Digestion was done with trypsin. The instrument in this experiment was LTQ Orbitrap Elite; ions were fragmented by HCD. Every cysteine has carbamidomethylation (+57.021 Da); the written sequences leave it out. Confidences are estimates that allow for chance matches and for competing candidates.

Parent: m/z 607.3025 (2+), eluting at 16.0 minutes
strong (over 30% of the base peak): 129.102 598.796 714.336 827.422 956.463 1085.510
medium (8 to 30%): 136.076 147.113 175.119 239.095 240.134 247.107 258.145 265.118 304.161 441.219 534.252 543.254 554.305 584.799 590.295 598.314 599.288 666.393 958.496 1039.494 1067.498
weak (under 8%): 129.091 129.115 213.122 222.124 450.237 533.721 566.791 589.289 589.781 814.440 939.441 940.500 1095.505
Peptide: KQ[+0.9840]ELCLHER
Est. probability: 99%
Other possibilities: none found
Molecular formula: C50H84N16O17S
Mass error: -1.4 ppm
Matched intensity: 61%
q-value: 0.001
Precursor neutral mass: 1212.590 Da
Residues whose order the peaks leave open: none
Peak annotations:
129.115  imm R
175.119  y1
240.134  b2-H2O
258.145  b2
304.161  y2
441.219  y3
534.252  y8-H2O^2
543.254  y8^2
554.305  y4
598.796  precursor-NH3^2
714.336  y5
827.422  y6
939.441  y7-NH3
956.463  y7
1039.494  b8
1067.498  y8-H2O
1085.510  y8